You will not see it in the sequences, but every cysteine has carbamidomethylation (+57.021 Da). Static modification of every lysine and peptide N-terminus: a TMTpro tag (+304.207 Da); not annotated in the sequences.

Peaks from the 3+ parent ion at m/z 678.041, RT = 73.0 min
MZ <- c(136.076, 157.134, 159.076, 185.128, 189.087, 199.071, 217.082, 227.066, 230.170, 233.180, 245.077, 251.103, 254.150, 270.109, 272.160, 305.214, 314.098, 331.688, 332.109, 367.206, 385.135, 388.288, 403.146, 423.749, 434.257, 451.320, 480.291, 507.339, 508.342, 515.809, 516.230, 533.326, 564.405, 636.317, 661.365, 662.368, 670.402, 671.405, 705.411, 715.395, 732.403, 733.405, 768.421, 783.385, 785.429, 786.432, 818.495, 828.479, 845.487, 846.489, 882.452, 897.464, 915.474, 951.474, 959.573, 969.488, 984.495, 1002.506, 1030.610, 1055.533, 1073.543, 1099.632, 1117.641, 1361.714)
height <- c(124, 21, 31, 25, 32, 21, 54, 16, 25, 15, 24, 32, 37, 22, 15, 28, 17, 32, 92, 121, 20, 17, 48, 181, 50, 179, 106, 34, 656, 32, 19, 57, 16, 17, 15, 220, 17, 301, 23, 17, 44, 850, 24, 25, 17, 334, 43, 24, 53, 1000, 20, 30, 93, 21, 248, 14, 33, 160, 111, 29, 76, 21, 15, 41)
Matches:
1) EVEALLASEDYGK - confident, 99%
Molecular formula: C78[13C]14H148N16[15N]4O30; Share of listed intensity explained: 85%; Backbone bonds with an ion: 12 of 12; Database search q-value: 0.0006; From protein: Spectrin alpha chain, non-erythrocytic 1 (Sptan1, P16546); Residues: 1676-1688; Precursor neutral mass: 2031.101 Da; Cleavage: one end was not made by the enzyme
Annotated peaks: y1 at 451.320, y2 at 508.342, y3 at 671.405, y4 at 786.432, y5 at 915.474, y6 at 1002.506, y7 at 1073.543, b1 at 434.257, b2 at 533.326, b3 at 662.368, b4 at 733.405, b5 at 846.489, b6 at 959.573, b7 at 1030.610, b8 at 1117.641, b10 at 1361.714, y4-H2O at 768.421, y5-H2O at 897.464, y6-H2O at 984.495, y7-H2O at 1055.533, b4-H2O at 715.395, b5-H2O at 828.479, b8-H2O at 1099.632, a4 at 705.411, a5 at 818.495, int. AL-CO at 157.134, int. AS at 159.076, int. AL at 185.128, int. SE-CO at 189.087, int. SE-H2O at 199.071, int. SE at 217.082, int. ED-H2O at 227.066, int. ED at 245.077, int. LAS-H2O at 254.150, int. LAS at 272.160, int. SED-H2O at 314.098, int. SED at 332.109, int. ASED at 403.146, imm Y at 136.076, tag ion at 305.214

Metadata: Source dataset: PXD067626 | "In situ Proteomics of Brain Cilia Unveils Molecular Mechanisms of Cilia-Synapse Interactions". The sample derives from Mus musculus. Recorded for this sample: extract: streptavidin-enriched biotinylated proteins; fraction: fraction 4. Proteins were subjected to digestion with trypsin. These are HCD spectra.